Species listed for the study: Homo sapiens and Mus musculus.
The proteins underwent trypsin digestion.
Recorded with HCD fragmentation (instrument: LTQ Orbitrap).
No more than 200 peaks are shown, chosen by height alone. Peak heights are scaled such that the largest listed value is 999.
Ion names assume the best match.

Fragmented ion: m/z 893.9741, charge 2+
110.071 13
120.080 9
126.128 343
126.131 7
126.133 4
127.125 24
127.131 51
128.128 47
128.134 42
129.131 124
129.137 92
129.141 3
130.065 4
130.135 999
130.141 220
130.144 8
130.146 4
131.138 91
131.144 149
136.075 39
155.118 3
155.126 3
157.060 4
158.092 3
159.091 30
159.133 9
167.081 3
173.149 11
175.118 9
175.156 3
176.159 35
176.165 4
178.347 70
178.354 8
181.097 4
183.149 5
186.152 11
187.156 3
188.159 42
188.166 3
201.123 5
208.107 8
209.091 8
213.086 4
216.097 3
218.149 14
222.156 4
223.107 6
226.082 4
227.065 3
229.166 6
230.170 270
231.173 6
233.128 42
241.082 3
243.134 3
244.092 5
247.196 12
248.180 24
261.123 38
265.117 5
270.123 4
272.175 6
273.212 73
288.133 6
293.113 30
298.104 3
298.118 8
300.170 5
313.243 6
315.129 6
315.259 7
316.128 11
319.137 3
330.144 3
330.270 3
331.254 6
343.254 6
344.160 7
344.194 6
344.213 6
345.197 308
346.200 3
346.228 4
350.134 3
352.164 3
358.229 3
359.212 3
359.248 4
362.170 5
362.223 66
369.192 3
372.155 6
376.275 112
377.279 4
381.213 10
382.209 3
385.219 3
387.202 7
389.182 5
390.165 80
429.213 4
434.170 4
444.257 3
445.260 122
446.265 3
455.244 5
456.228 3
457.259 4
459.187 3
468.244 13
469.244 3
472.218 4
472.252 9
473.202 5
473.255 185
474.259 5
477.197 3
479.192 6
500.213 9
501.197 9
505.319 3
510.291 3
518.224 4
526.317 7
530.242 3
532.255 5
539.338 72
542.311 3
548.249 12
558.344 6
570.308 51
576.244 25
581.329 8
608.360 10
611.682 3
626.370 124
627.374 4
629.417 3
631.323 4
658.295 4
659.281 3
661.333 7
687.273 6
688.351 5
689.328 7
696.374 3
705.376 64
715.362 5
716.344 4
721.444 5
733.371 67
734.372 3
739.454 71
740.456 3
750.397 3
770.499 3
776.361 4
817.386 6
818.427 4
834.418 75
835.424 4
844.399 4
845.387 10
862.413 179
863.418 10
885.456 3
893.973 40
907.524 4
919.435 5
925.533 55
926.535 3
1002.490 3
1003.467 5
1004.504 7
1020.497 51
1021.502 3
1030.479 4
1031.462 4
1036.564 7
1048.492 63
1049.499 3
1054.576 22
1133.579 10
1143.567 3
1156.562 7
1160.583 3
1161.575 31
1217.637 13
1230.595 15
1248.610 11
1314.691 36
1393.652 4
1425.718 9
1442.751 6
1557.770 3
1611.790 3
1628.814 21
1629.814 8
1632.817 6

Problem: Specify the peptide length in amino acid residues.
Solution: 10 residues long.

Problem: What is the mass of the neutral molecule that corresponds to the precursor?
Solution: Evaluating 2 × (m/z − 1.00728) gives 1785.934 Da.

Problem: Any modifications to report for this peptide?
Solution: Yes. On the peptide: a TMT 6/10/11-plex tag on the N-terminus and a TMT 6/10/11-plex tag on K10.

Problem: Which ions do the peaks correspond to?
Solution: {"376.275": "y1 +K[+229.1629]", "539.338": "y2 +Y", "626.370": "y3 +S", "739.454": "y4 +L", "925.533": "y5 +W", "1054.576": "y6 +E", "1217.637": "y7 +Y", "1314.691": "y8 +P", "1442.751": "y9 +Q", "345.197": "b1 +[+229.1629]-D", "473.255": "b2 +Q", "570.308": "b3 +P", "733.371": "b4 +Y", "862.413": "b5 +E", "1048.492": "b6 +W", "1161.575": "b7 +L", "1248.610": "b8 +S", "359.248": "y1-NH3", "608.360": "y3-H2O", "721.444": "y4-H2O", "907.524": "y5-H2O", "1036.564": "y6-H2O", "1425.718": "y9-NH3", "455.244": "b2-H2O", "456.228": "b2-NH3", "715.362": "b4-H2O", "716.344": "b4-NH3", "844.399": "b5-H2O", "845.387": "b5-NH3", "1030.479": "b6-H2O", "1031.462": "b6-NH3", "1143.567": "b7-H2O", "1230.595": "b8-H2O", "1393.652": "b9-H2O", "445.260": "a2", "542.311": "a3", "705.376": "a4", "834.418": "a5", "1020.497": "a6", "1133.579": "a7", "885.456": "parent-NH3(2+)", "893.973": "parent(2+)", "201.123": "int(LS)", "233.128": "int(PY-CO)", "261.123": "int(PY)", "265.117": "int(YE-CO)", "272.175": "int(WL-CO)", "288.133": "int(EW-CO)", "293.113": "int(YE)", "298.118": "int(EW-H2O)", "300.170": "int(WL)", "316.128": "int(EW)", "369.192": "int(WLS-H2O)", "372.155": "int(PYE-H2O)", "387.202": "int(WLS)", "389.182": "int(QPY)", "390.165": "int(PYE)", "429.213": "int(EWL)", "479.192": "int(YEW)", "518.224": "int(QPYE)", "576.244": "int(PYEW)", "689.328": "int(PYEWL)", "776.361": "int(PYEWLS)", "136.075": "immonium Y", "159.091": "immonium W", "230.170": "whole tag", "126.128": "tag reporter", "126.131": "tag reporter", "126.133": "tag reporter", "127.125": "tag reporter", "127.131": "tag reporter", "128.128": "tag reporter", "128.134": "tag reporter", "129.131": "tag reporter", "129.137": "tag reporter", "129.141": "tag reporter", "130.135": "tag reporter", "130.141": "tag reporter", "130.144": "tag reporter", "130.146": "tag reporter", "131.138": "tag reporter", "131.144": "tag reporter", "231.173": "whole tag M+1", "346.200": "b1 M+1", "377.279": "y1 M+1", "446.265": "a2 M+1", "474.259": "b2 M+1", "627.374": "y3 M+1", "734.372": "b4 M+1", "740.456": "y4 M+1", "835.424": "a5 M+1", "863.418": "b5 M+1", "926.535": "y5 M+1", "1021.502": "a6 M+1", "1049.499": "b6 M+1"}

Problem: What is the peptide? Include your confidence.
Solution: [+229.1629]-DQPYEWLSYK[+229.1629]
Confidence: 99%
Could also be: none close

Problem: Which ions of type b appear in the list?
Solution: b1, b2, b3, b4, b5, b6, b7 and b8.

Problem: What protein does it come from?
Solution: Long-chain-fatty-acid--CoA ligase 1 (ACSL1, P33121, Homo sapiens), residues 115 to 124.

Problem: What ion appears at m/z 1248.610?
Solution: m/z 1248.610 is assigned as b8, that is, the first 8 residues (DQPYEWLS), charge 1+.